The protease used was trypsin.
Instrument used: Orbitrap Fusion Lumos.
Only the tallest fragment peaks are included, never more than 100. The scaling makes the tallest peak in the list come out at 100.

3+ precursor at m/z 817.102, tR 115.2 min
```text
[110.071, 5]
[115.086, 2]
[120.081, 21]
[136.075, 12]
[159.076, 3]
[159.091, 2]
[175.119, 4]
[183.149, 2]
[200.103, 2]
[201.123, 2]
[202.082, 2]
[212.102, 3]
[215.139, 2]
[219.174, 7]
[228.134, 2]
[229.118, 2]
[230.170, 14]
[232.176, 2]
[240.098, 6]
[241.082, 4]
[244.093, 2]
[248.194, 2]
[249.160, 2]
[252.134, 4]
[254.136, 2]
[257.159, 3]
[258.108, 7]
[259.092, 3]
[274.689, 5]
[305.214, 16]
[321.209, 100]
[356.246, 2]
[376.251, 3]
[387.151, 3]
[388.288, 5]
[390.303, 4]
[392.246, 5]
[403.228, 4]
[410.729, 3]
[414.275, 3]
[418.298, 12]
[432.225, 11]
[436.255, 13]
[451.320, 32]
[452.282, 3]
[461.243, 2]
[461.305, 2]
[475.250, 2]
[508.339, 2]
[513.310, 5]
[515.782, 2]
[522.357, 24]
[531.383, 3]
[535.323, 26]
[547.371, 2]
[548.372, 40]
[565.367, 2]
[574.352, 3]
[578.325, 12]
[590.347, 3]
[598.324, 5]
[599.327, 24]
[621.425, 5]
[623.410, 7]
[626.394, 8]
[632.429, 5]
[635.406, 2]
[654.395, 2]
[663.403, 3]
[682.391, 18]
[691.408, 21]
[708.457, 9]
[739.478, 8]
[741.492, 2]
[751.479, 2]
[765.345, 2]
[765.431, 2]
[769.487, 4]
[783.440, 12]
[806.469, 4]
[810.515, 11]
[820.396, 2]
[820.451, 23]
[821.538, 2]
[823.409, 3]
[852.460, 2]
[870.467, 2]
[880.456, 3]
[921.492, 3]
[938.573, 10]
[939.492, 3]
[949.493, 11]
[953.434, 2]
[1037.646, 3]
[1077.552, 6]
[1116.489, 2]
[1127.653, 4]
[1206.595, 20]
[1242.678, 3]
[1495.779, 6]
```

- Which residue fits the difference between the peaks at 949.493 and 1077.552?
  Subtraction gives 128.059, which matches the residue mass of glutamine (Q) (128.059).

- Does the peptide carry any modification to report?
  Yes. What should be reported: a TMTpro tag on the N-terminus and a TMTpro tag on K16.

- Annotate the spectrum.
  451.320 y(1) +K(+304.21) | 522.357 y(2) +A | 621.425 y(3) +V | 708.457 y(4) +S | 821.538 y(5) +L | 392.246 b(1) +(+304.21)-S | 578.325 b(2) +W | 691.408 b(3) +I | 820.451 b(4) +E | 949.493 b(5) +E | 1077.552 b(6) +Q | 1206.595 b(7) +E | 387.151 int. EEQ | 120.081 imm F | 159.091 imm W | 305.214 cleaved tag

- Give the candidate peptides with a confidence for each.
  1. (+304.21)-SWIEEQEMGSFLSVAK(+304.21) (99%)

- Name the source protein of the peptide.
  Cytosol aminopeptidase (Lap3, Q9CPY7), residues 238 to 253.

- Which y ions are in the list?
  y1, y2, y3, y4 and y5.